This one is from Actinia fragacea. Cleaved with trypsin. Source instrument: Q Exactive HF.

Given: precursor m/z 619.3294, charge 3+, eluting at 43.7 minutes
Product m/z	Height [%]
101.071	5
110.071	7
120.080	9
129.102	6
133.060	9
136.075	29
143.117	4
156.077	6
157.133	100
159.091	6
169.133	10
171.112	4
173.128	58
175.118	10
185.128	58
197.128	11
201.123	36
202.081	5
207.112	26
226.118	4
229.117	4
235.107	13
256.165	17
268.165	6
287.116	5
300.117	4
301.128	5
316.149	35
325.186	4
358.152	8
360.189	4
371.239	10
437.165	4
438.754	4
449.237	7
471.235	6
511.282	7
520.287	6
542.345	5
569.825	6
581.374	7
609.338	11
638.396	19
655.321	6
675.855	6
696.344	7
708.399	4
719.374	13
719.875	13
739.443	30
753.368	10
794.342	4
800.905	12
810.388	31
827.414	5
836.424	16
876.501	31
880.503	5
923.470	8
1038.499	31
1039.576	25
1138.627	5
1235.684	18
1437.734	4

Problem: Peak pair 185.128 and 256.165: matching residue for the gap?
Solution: The peaks are 71.037 apart, matching alanine (A) with residue mass 71.037.

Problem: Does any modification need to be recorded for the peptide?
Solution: None.

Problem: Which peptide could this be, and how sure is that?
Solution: AIAYSDPVYHTGPLPVR
Confidence in the match: very strong

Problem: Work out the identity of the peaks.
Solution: 175.12 = y(1), 371.24 = y(3), 581.37 = y(5), 638.40 = y(6), 739.44 = y(7), 876.50 = y(8), 438.75 = y(8)^2+, 520.29 = y(9)^2+, 1138.63 = y(10), 569.83 = y(10)^2+, 1235.68 = y(11), 675.86 = y(12)^2+, 1437.73 = y(13), 719.37 = y(13)^2+, 800.91 = y(14)^2+, 836.42 = y(15)^2+, 185.13 = b(2), 256.17 = b(3), 511.28 = y(9)-18^2+, 609.34 = y(11)-18^2+, 827.41 = y(15)-18^2+, 157.13 = a(2), 169.13 = internal PV-28, 197.13 = internal PV, 207.11 = internal AY-28, 235.11 = internal AY, 268.17 = internal GPL, 300.12 = internal SDP, 301.13 = internal YH, 360.19 = internal PVY, 437.17 = internal AYSD, 655.32 = internal PVYHTG, 110.07 = imm. H, 136.08 = imm. Y, 719.88 = y(13)^2+ isotope

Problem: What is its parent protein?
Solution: Sialate O-acetylesterase-like (LOC116287818, A0A6P8H1W5, Actinia tenebrosa), residues 405 to 421.

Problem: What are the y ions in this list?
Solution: y1, y3, y5, y6, y7, y8, y9, y10, y11, y12, y13, y14 and y15.